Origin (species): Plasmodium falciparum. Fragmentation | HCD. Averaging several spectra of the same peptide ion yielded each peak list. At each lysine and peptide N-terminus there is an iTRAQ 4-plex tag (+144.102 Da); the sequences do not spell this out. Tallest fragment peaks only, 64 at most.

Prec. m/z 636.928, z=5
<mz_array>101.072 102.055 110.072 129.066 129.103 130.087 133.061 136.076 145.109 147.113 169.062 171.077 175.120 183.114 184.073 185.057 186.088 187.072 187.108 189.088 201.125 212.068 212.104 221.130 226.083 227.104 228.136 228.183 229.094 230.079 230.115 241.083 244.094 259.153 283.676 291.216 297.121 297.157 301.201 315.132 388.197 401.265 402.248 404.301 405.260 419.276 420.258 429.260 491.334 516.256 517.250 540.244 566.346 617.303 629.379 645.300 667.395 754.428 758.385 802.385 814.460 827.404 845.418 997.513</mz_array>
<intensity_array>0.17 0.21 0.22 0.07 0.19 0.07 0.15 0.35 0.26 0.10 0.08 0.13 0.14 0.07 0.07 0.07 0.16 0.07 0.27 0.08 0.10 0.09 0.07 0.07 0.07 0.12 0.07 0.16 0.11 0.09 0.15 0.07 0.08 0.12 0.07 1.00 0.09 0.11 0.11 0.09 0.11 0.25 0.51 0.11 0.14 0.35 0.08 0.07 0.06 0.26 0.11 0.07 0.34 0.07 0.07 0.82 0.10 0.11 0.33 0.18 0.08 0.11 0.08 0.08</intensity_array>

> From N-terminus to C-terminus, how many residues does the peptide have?
A total of 25 residues.

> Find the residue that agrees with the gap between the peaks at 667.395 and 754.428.
Measured gap 87.033 versus residue mass 87.032: a match to serine (S).

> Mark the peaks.
291.216 y1 +K | 419.276 y2 +Q | 566.346 y3 +F | 283.676 y3^2+ | 667.395 y4 +T | 754.428 y5 +S | 997.513 y8 +GGE | 259.153 b1 +N | 388.197 b2 +E | 516.256 b3 +Q | 645.300 b4 +E | 758.385 b5 +I | 845.418 b6 +S | 401.265 y2-H2O | 402.248 y2-NH3 | 827.404 b6-H2O | 617.303 a4 | 169.062 internal GE-H2O | 171.077 internal ST-H2O | 183.114 internal IS-H2O | 186.088 internal QG | 187.072 internal GE | 189.088 internal ST | 201.125 internal IS | 212.104 internal TQ-H2O | 226.083 internal GGE-H2O | 228.136 internal VQ | 230.115 internal TQ | 244.094 internal GGE | 297.121 internal GQE-H2O | 297.157 internal PAQ | 315.132 internal GQE | 540.244 internal PAQGGE | 629.379 internal EVQK | 101.072 Q immonium | 102.055 E immonium | 145.109 intact tag

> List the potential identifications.
NEQEISTQGQEVQKPAQGGESTFQK
Confidence: 99%

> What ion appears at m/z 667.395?
m/z 667.395 represents y4, namely the last 4 residues (TFQK), charge 1+.

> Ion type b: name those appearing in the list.
b1, b2, b3, b4, b5 and b6.